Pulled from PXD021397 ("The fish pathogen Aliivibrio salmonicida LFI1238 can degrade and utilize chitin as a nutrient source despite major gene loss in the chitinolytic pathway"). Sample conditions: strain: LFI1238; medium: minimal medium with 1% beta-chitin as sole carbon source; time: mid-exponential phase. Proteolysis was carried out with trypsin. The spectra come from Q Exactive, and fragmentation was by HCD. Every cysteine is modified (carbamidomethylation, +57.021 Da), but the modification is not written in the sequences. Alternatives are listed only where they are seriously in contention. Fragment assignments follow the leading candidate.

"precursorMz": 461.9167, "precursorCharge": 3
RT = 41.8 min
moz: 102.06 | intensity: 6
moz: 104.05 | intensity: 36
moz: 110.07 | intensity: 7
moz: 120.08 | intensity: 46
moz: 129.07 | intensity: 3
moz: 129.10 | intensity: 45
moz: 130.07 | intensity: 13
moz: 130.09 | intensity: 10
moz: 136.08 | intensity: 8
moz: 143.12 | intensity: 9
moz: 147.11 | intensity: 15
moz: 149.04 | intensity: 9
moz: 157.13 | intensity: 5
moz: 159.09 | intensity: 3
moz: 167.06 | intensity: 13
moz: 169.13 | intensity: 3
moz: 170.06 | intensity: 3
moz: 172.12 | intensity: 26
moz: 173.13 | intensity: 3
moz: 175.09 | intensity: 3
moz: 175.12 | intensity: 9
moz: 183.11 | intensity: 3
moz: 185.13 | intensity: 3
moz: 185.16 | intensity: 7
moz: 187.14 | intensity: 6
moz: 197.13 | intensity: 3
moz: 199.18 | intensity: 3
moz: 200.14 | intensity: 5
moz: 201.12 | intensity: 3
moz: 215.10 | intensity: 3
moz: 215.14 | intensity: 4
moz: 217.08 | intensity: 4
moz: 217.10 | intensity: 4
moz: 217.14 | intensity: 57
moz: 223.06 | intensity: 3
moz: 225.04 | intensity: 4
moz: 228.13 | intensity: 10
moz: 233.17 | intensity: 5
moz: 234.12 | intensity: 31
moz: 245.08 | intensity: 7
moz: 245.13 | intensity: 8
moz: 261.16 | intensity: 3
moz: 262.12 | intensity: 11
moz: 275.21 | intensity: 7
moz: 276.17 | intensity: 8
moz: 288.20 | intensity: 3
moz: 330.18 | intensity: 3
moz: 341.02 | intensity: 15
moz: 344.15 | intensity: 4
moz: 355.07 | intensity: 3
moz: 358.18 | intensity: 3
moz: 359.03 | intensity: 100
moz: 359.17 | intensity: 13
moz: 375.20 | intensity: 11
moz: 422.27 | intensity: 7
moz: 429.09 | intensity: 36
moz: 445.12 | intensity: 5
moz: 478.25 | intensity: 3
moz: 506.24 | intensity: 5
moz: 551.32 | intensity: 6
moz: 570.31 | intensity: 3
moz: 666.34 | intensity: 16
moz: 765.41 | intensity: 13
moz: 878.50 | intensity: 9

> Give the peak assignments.
a2 (217.14) | imm(F) (120.08) | y1-H2O (129.10) | imm(M) (104.05) | y5 (666.34) | y1 (147.11) | y6 (765.41) | b3 (359.17) | int. INF (375.20) | y1-NH3 (130.09) | y7 (878.50) | b2 (245.13) | y2 (275.21) | y3 (422.27) | imm(E) (102.06) | y4 (551.32) | b4 (506.24) | int. VDE (344.15) | y9²⁺ (570.31) | a4 (478.25)

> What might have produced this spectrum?
MINFLVDEFKK (high, 99%)

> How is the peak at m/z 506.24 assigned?
m/z 506.24 is assigned as b4, that is, the first 4 residues (MINF), charge 1+.

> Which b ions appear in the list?
b2, b3 and b4.

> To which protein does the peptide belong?
Chaperone protein DnaK (dnaK, B6EKA1), residues 235 to 245.